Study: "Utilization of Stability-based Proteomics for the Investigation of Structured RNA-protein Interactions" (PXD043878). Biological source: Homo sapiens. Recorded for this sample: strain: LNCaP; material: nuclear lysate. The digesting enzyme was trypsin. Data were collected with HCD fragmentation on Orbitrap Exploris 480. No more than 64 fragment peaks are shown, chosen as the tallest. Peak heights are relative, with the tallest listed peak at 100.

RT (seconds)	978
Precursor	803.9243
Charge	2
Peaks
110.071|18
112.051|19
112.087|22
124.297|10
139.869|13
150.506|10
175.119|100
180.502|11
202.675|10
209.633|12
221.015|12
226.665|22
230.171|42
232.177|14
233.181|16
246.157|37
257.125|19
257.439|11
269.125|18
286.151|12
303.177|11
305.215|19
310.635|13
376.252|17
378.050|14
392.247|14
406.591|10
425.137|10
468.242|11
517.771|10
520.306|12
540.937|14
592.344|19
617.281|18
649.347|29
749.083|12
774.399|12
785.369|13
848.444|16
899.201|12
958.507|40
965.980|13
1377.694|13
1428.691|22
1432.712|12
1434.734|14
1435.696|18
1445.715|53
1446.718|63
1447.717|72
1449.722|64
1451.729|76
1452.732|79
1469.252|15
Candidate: [TMTpro]-SQEAQSLQQQR 99%
PTMs: a TMTpro tag on the N-terminus | Calculated monoisotopic mass: 1605.8395 Da | Intensity explained: 22% | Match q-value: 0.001 | Organism: Homo sapiens | Observed mass: 1605.834 Da | Stretches of unproven order: A4-Q5, S6-Q9
Fragment ions: 112.087 -> imm(R-NH3) | 175.119 -> y1 | 286.151 -> y2-NH3 | 303.177 -> y2 | 305.215 -> intact tag | 392.247 -> b1 | 520.306 -> b2 | 649.347 -> b3 | 848.444 -> b5 | 958.507 -> y8